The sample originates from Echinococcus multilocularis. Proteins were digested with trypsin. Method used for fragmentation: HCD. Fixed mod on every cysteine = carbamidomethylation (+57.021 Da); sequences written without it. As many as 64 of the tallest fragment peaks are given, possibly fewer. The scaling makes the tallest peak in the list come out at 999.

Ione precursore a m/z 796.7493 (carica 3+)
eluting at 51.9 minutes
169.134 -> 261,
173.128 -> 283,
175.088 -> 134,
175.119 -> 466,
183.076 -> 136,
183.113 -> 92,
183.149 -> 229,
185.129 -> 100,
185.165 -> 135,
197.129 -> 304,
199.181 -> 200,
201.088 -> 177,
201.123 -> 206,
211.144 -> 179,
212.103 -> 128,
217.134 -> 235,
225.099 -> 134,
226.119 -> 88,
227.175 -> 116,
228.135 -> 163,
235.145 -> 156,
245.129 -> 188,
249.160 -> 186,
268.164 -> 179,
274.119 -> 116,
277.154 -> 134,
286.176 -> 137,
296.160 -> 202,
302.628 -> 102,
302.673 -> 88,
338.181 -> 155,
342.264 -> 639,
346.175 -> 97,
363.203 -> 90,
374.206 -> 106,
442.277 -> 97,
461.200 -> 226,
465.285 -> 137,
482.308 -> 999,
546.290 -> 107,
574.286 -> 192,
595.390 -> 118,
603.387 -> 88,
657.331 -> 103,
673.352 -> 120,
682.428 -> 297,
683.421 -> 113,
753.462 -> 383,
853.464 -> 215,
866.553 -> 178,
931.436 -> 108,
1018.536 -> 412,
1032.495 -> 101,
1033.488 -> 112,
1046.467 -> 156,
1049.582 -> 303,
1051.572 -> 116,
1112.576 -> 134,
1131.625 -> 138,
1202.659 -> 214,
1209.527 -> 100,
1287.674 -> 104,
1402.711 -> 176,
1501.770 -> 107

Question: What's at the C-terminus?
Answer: R = arginine.

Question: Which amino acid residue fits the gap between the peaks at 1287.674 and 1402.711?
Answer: Delta = 115.037; match: aspartate (D) (residue mass 115.027).

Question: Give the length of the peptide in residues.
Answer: 21 amino acid residues.

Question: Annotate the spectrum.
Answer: 175.119 = y1 | 183.076 = b2-18 | 201.088 = b2 | 286.176 = a3 | 296.160 = b3-18 | 346.175 = internal-PFT | 461.200 = internal-PFTD | 465.285 = y4-17 | 482.308 = y4 | 574.286 = internal-PFTDL | 595.390 = y5 | 673.352 = internal-PFTDLV | 682.428 = y6 | 753.462 = y7 | 866.553 = y8 | 1287.674 = y11 | 1402.711 = y12 | 1501.770 = y13

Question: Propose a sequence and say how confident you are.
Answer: (ac)-ASIPFTDLVDEEYIASLPPLR
Confidence: 0.99